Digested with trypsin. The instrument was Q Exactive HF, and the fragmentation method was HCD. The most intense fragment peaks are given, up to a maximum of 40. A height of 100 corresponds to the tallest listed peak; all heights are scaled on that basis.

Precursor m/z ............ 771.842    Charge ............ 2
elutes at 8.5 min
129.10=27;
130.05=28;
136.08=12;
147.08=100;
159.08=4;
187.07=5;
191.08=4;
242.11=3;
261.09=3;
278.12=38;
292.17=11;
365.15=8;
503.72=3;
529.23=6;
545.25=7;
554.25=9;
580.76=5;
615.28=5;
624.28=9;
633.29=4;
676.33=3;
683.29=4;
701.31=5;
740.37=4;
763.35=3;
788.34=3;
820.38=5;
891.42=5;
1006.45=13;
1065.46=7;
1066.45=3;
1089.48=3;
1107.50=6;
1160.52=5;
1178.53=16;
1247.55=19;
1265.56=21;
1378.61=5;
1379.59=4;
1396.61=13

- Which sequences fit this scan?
  GEYKPTGSADTASMQ (0.99)

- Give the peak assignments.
  147.08 y1; 278.12 y2; 130.05 y1-NH3; 1265.56 b13; 1247.55 b13-H2O; 1178.53 b12; 1396.61 b14; 1006.45 b10; 136.08 Y immonium; 292.17 internal-YK; 554.25 b11++; 624.28 b13-H2O++; 365.15 y3; 1065.46 y11; 545.25 b11-H2O++; 1107.50 b11; 529.23 internal-PTGSAD; 187.07 b2; 1378.61 b14-H2O; 820.38 b8; 891.42 b9; 1160.52 b12-H2O; 580.76 b12-H2O++; 633.29 b13++; 1379.59 b14-NH3; 159.08 a2; 676.33 b6; 1089.48 b11-H2O; 261.09 y2-NH3; 503.72 b10++

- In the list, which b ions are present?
  b2, b6, b8, b9, b10, b11, b12, b13 and b14.

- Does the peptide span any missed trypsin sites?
  No missed cleavages.

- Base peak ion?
  The peak at m/z 147.08 is assigned to y1, which represents the last residue (Q), charge 1+.

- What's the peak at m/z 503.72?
  What appears at m/z 503.72 is b10++, namely the first 10 residues (GEYKPTGSAD), charge 2+.